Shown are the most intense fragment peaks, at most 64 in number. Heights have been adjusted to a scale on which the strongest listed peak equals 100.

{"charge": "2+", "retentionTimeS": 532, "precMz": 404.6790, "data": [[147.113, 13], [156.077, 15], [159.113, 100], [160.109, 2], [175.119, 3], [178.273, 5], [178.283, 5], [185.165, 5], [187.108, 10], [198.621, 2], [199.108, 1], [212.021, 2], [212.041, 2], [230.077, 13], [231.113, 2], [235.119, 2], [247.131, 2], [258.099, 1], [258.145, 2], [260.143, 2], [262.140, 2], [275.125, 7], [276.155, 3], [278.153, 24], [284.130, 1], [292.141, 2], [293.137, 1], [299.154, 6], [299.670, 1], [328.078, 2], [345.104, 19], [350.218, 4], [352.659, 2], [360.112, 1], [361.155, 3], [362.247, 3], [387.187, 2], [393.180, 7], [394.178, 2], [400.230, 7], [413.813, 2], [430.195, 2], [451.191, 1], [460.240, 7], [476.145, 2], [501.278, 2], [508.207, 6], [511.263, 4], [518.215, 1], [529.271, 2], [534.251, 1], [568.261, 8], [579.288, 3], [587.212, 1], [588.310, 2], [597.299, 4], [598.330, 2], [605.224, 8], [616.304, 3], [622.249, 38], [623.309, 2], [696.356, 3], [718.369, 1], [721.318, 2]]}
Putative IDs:
1. SVNDDMK | high
Calculated monoisotopic mass: 807.3433 Da; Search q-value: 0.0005; From protein: Mediator of RNA polymerase II transcription subunit 14 (MED14, O60244); Residues: 481-487; Organism: Homo sapiens; Precursor neutral mass: 807.343 Da; Residues the ladder does not order: none
Annotated peaks: [(147.113, "y(1)"), (278.153, "y(2)"), (393.180, "y(3)"), (508.207, "y(4)"), (622.249, "y(5)"), (721.318, "y(6)"), (187.108, "b(2)"), (260.143, "y(2)-H2O"), (605.224, "y(5)-NH3"), (159.113, "a(2)"), (230.077, "internal ND"), (345.104, "internal NDD"), (476.145, "internal NDDM")]

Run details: Species in the dataset: Homo sapiens and Mus musculus. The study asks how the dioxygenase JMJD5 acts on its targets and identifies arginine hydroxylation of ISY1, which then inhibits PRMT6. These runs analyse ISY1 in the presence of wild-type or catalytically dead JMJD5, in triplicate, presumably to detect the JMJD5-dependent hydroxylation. Conditions of this sample: genotype: JMJD5 wild type. Cleavage enzyme: trypsin. Fragmentation was carried out by HCD, with Orbitrap Fusion Lumos as the instrument.